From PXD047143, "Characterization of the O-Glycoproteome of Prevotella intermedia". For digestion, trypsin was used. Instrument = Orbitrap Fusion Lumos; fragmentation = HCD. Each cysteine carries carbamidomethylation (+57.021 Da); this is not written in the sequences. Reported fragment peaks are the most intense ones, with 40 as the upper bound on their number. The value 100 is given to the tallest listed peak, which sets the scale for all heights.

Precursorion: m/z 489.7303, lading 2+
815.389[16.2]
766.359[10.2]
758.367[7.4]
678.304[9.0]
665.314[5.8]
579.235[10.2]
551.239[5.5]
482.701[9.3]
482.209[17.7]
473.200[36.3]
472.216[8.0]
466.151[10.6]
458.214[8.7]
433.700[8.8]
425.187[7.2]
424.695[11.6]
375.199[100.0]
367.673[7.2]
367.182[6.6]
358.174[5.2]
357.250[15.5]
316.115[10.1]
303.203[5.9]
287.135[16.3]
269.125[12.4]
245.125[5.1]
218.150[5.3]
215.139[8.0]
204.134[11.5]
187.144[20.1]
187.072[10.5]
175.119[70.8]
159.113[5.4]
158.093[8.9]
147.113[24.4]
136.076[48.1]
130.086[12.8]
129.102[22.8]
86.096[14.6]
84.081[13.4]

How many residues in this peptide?
The peptide is 9 residues long.

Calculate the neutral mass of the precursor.
977.446 Da [(m/z − 1.00728) × 2].

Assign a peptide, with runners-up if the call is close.
YGNGDDPLK (prob. 0.99)

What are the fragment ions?
y1 147.113; y3 357.250; y7 758.367; y8 815.389; y1-H2O 129.102; y1-NH3 130.086; immonium K-NH3 84.081; immonium L/I 86.096; immonium Y 136.076

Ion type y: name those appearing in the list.
y1, y3, y7 and y8.